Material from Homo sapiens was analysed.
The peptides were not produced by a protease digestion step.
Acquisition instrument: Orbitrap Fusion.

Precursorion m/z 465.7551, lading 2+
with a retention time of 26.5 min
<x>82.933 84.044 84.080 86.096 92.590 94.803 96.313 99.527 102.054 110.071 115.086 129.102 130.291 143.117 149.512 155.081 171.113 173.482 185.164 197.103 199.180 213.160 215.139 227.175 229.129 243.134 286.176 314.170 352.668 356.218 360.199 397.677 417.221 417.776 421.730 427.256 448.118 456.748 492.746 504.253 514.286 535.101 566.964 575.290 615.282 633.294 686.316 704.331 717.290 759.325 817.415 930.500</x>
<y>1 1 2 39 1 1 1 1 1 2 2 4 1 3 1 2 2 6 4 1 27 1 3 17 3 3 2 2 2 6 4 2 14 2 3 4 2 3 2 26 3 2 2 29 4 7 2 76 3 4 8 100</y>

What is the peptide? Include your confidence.
LLEASGGGRA - very high

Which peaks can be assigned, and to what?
[(360.199, "y4"), (417.221, "y5"), (504.253, "y6"), (575.290, "y7"), (704.331, "y8"), (352.668, "y8++"), (817.415, "y9"), (227.175, "b2"), (356.218, "b3"), (427.256, "b4"), (514.286, "b5"), (229.129, "y2-NH3"), (686.316, "y8-H2O"), (199.180, "a2"), (456.748, "parent-H2O++"), (930.500, "parent"), (215.139, "internal LE-CO"), (243.134, "internal LE"), (314.170, "internal LEA"), (84.044, "E-H2O immonium"), (86.096, "L/I immonium"), (102.054, "E immonium")]

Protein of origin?
Endoplasmic reticulum lectin 1 (ERLEC1, Q96DZ1), residues 24 to 33.

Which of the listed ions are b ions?
b2, b3, b4 and b5.

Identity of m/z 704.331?
The peak at m/z 704.331 is assigned to y8, which represents the last 8 residues (EASGGGRA), charge 1+.

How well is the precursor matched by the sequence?
Theoretical m/z 465.7538; mass error +2.8 ppm.